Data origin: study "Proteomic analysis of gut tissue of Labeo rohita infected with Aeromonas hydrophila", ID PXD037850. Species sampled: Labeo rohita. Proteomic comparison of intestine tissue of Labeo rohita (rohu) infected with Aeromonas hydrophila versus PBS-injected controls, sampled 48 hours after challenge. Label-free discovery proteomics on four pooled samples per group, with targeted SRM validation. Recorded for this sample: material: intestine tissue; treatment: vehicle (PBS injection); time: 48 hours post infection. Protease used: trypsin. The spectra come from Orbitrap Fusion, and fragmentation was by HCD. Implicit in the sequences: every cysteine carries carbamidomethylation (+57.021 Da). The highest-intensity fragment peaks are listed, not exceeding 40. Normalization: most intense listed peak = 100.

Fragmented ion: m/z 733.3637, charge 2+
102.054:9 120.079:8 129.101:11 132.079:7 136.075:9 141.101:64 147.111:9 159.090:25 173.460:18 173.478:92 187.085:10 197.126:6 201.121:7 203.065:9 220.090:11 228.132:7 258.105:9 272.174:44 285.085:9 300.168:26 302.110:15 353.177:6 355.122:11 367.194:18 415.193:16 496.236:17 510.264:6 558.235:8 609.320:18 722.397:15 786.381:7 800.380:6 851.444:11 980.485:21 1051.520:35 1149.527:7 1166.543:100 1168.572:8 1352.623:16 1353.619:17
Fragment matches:
- y1 +K, 147.111
- y3 +GY, 367.194
- y4 +E, 496.236
- y5 +L, 609.320
- y6 +L, 722.397
- y7 +E, 851.444
- y8 +E, 980.485
- y9 +A, 1051.520
- y10 +D, 1166.543
- y11 +W, 1352.623
- b2 +IW, 300.168
- b3 +D, 415.193
- y1-H2O, 129.101
- y10-NH3, 1149.527
- a2, 272.174
- internal WD, 302.110
- imm E, 102.054
- imm Y, 136.075
- imm W, 159.090
- y11 isotope, 1353.619
Peptide call: IWDAEELLEGYK
Certainty: 99%
Competing matches: none
Formula: C68H100N14O22; Mass error: -0.6 ppm; Matched intensity: 59%; Cleavages seen: 10 of 11; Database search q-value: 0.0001; Observed mass: 1464.713 Da